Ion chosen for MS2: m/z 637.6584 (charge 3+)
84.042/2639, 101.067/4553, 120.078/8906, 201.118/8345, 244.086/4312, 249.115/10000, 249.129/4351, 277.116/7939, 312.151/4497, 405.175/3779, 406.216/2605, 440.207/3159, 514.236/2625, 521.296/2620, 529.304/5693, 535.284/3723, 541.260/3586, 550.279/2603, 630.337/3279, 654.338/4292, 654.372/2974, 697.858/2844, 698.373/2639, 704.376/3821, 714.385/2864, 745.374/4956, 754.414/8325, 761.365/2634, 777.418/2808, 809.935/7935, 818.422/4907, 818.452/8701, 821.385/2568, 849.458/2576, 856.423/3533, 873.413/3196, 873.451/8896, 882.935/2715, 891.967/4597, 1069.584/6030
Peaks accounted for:
529.304: y5
745.374: y7 +DT
873.451: y8 +Q
1069.584: y10 +PV
535.284: y10^2
856.423: y8-17
Top candidate: DLNGIDLTPVQDTPVASR
Assignment confidence: 60%
Other possibilities: something unlisted (40%)
Observed mass: 1909.953 Da

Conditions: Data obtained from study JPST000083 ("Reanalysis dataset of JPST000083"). The sample is from Homo sapiens. Experimental condition: strain: 414C2 induced pluripotent stem cell line; material: cells. Peptides were generated by digestion with trypsin. Source instrument: TripleTOF 5600.